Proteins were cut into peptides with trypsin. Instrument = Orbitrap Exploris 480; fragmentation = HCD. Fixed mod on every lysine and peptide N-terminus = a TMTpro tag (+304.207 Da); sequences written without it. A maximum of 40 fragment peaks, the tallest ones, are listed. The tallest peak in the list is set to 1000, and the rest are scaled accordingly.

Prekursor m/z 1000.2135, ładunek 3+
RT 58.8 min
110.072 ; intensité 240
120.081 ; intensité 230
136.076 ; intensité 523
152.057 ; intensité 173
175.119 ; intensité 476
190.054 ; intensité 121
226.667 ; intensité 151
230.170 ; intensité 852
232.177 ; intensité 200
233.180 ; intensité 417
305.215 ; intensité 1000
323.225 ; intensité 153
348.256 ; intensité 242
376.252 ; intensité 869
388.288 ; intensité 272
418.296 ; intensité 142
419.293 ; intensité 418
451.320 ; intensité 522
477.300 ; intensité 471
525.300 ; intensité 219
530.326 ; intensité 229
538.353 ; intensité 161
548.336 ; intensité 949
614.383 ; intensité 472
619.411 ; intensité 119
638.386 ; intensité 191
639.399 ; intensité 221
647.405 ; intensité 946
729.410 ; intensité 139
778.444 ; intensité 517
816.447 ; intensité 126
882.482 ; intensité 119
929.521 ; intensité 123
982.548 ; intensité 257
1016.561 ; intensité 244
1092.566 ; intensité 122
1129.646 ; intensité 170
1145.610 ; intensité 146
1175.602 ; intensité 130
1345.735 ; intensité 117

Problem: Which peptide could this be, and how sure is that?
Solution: ATAVMPDGQFKDISLSDYK [confident, 99%]

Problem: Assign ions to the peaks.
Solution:
| m/z | ion |
|---|---|
| 120.081 | imm. F |
| 136.076 | imm. Y |
| 305.215 | cleaved tag |
| 348.256 | a1 |
| 376.252 | b1 |
| 451.320 | y1 |
| 477.300 | b2 |
| 530.326 | b3-H2O |
| 548.336 | b3 |
| 614.383 | y2 |
| 619.411 | a4 |
| 647.405 | b4 |
| 729.410 | y3 |
| 778.444 | b5 |
| 816.447 | y4 |
| 929.521 | y5 |
| 1016.561 | y6 |
| 1129.646 | y7 |
| 1175.602 | b9 |

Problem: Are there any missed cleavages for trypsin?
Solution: The enzyme failed to cut after K11, giving a count of 1.